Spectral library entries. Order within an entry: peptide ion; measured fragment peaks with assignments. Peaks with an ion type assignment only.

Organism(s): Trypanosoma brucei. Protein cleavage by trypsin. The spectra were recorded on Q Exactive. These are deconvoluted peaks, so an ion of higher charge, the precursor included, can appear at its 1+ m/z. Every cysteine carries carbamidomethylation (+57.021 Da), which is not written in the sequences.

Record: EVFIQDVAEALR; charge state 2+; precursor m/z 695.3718
101.072 (5) Imm-Q
102.056 (9) a1
120.081 (55) Imm-F
175.119 (16) y1
201.124 (41) a2
211.108 (7) b2-H2O
229.119 (44) b2
233.165 (28) internal FI-CO
242.151 (4) internal IQ
244.093 (4) internal QD
261.160 (9) internal FI
288.203 (7) y2
357.177 (3) internal IQD
358.177 (15) b3-H2O
359.240 (12) y3
376.187 (26) b3
389.219 (3) internal FIQ
471.263 (3) b4-H2O
488.282 (13) y4
559.322 (30) y5
658.390 (32) y6
773.417 (57) y7
883.464 (9) y8-H2O
884.455 (24) b8-H2O
901.475 (100) y8
1014.560 (38) y9
1161.628 (33) y10
Assignment confidence: 99%